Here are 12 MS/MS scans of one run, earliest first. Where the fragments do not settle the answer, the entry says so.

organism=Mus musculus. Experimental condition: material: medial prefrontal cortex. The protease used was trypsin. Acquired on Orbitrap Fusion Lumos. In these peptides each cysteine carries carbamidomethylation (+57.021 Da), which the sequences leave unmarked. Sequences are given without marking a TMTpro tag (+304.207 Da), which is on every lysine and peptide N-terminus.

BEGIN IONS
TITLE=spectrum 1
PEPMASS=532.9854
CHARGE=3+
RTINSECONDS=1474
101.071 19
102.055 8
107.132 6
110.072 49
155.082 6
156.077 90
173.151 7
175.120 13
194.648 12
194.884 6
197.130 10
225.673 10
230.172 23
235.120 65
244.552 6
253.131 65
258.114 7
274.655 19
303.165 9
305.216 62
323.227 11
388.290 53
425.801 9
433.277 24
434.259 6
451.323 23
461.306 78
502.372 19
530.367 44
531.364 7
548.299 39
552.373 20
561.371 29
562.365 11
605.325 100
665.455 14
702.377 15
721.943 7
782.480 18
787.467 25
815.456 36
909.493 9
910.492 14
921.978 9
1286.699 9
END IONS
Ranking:
- ENGARRGTK (likely)
Precursor neutral mass: 1595.934 Da
Interpreted peaks: 102.055 (immonium E); 305.216 (tag ion); 434.259 (b1); 451.323 (y1); 461.306 (y5 2+); 548.299 (b2); 552.373 (y2); 605.325 (b3)

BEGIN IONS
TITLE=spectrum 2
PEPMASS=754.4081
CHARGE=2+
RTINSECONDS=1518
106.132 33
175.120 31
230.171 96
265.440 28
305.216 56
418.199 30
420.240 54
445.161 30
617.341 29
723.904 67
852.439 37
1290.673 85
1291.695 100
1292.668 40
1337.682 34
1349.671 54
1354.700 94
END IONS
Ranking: no confident match
Precursor neutral mass: 1506.802 Da

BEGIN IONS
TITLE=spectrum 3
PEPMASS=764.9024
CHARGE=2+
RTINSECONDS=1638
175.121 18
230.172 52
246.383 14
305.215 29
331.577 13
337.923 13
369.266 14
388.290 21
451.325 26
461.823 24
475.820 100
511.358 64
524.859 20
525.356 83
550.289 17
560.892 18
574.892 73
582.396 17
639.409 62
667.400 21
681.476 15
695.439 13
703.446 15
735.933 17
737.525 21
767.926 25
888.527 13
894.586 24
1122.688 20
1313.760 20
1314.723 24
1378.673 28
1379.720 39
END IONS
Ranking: no confident match
Precursor neutral mass: 1527.790 Da

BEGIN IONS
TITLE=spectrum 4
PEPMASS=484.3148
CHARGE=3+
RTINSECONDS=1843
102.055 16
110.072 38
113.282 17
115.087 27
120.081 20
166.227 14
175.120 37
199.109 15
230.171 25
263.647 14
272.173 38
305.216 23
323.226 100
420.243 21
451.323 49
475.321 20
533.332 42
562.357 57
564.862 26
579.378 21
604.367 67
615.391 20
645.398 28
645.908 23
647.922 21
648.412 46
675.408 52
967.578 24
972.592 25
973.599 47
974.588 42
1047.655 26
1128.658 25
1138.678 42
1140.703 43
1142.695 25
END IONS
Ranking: no reliable match
Precursor neutral mass: 1449.923 Da

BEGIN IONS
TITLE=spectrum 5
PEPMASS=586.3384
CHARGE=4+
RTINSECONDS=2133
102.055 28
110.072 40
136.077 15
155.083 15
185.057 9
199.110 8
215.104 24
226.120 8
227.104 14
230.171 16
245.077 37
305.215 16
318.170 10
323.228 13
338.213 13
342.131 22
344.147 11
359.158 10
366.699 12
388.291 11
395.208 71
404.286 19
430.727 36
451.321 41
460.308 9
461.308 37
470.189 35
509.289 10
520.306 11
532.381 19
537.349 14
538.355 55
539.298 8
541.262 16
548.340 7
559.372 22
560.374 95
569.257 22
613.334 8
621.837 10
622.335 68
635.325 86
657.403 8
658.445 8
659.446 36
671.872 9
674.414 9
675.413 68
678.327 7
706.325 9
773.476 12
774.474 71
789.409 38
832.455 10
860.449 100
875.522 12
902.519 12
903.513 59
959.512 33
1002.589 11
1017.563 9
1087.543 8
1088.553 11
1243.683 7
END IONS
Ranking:
- NESPGAQPASKTDK (likely)
Precursor neutral mass: 2341.324 Da
Interpreted peaks: 102.055 (immonium E); 305.215 (tag ion); 451.321 (y1); 520.306 (a2); 548.340 (y2-H2O); 635.325 (b3); 789.409 (b5); 860.449 (b6)

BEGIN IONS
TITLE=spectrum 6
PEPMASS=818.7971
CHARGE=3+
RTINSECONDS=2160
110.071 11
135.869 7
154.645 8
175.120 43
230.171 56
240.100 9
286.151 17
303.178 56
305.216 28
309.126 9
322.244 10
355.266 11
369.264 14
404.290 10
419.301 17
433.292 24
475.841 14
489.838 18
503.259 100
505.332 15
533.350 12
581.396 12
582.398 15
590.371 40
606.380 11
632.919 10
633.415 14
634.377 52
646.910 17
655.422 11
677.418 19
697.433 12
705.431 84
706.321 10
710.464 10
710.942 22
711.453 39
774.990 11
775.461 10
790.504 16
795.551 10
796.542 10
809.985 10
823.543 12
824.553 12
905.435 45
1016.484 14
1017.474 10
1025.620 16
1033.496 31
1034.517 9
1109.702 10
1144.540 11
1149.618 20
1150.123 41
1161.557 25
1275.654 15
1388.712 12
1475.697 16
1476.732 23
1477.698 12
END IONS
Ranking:
- KQISNLQQSISDAEQR via the M+1 peak (probable)
Backbone bonds with an ion: 11 of 15 | Precursor neutral mass: 2453.369 Da (M+1 peak) | Residues the ladder does not order: S9-D12, A13-E14
Interpreted peaks: 175.120 (y1); 286.151 (y2-NH3); 303.178 (y2); 305.216 (tag ion); 369.264 (b1 2+); 433.292 (b2 2+); 489.838 (b3 2+); 503.259 (y4); 533.350 (b4 2+); 590.371 (b5 2+); 646.910 (b6 2+); 710.942 (b7 2+); 809.985 (b9-NH3 2+); 905.435 (y8); 1016.484 (y9-NH3); 1033.496 (y9); 1144.540 (y10-NH3); 1161.557 (y10); 1475.697 (y13)

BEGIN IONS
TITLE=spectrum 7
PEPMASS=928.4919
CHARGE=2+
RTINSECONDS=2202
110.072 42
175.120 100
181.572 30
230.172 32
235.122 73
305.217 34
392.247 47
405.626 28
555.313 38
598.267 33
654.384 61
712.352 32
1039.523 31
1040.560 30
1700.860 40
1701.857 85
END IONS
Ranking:
- SYVYGPIPHTFDR (probable)
Backbone bonds with an ion: 5 of 12 | Protein's organism: Mus musculus | Precursor neutral mass: 1854.969 Da | Residues the ladder does not order: G5-D12
Interpreted peaks: 110.072 (immonium H); 175.120 (y1); 235.122 (int(PH)); 305.217 (tag ion); 392.247 (b1); 555.313 (b2); 598.267 (int(PHTFD)); 654.384 (b3); 1039.523 (y9)

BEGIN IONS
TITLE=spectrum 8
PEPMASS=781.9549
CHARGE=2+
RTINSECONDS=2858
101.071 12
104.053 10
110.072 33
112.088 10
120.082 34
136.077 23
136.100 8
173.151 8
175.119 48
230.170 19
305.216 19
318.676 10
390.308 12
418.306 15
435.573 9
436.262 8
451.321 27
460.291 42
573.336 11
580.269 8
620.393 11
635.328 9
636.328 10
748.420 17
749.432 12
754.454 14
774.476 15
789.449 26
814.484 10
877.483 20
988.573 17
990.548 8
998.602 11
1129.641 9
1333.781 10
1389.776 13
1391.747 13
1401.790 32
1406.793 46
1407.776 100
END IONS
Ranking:
- EMALQLVEVAR (probable)
Backbone bonds with an ion: 7 of 10 | Protein's organism: Mus musculus | Precursor neutral mass: 1561.895 Da | Residues the ladder does not order: V7-A10
Interpreted peaks: 101.071 (immonium Q); 104.053 (immonium M); 112.088 (immonium R-NH3); 175.119 (y1); 305.216 (tag ion); 573.336 (y5); 636.328 (b3); 749.432 (b4); 814.484 (y7); 877.483 (b5); 990.548 (b6); 998.602 (y9); 1129.641 (y10)

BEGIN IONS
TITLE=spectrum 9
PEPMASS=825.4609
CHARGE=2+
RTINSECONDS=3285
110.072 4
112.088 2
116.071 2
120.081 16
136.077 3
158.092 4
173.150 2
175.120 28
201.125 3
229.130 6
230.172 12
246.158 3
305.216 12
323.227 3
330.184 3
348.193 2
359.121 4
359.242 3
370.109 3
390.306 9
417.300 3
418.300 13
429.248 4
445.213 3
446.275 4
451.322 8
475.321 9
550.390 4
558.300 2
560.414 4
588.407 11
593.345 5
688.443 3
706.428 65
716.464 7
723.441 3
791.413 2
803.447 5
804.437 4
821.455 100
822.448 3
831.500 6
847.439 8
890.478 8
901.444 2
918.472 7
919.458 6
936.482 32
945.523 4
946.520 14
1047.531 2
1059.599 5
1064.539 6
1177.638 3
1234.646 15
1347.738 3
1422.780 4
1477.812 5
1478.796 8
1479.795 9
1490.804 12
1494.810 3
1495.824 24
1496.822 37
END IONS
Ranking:
- CRLSNLEGLGAR (likely)
Precursor neutral mass: 1648.907 Da
Interpreted peaks: 112.088 (immonium R-NH3); 158.092 (y1-NH3); 175.120 (y1); 201.125 (int(LS)); 229.130 (y2-NH3); 246.158 (y2); 305.216 (tag ion); 593.345 (y11 2+); 706.428 (a3); 803.447 (b4-H2O); 804.437 (b4-NH3); 821.455 (b4); 918.472 (b5-NH3); 1177.638 (b7); 1234.646 (b8); 1347.738 (b9)

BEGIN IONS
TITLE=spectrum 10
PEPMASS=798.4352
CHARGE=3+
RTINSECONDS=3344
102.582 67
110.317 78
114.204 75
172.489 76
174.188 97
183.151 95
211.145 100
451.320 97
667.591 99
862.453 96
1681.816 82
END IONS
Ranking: not identified
Precursor neutral mass: 2392.284 Da

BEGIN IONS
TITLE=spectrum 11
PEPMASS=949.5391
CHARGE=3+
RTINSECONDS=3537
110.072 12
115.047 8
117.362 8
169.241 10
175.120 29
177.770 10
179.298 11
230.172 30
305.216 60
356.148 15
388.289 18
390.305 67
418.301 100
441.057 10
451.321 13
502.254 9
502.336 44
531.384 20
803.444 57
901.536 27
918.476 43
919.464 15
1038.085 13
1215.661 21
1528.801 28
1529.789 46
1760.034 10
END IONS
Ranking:
- IPEELKPWLVDDWDLITR (probable)
Backbone bonds with an ion: 6 of 17 | Protein's organism: Mus musculus | Precursor neutral mass: 2845.595 Da | Residues the ladder does not order: P2-K6, P7-D11, W13-D14, L15-T17
Interpreted peaks: 175.120 (y1); 305.216 (tag ion); 356.148 (int(PEE)); 390.305 (a1); 418.301 (b1); 502.336 (y4); 803.444 (y6); 901.536 (int(PEELK)); 918.476 (y7); 1528.801 (y12)

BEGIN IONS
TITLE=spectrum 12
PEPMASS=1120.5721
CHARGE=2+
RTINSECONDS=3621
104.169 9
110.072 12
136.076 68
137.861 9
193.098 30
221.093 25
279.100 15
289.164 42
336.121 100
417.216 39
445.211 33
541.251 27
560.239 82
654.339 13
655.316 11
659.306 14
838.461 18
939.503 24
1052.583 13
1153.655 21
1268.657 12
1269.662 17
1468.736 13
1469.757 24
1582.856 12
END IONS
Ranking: unknown
Precursor neutral mass: 2239.130 Da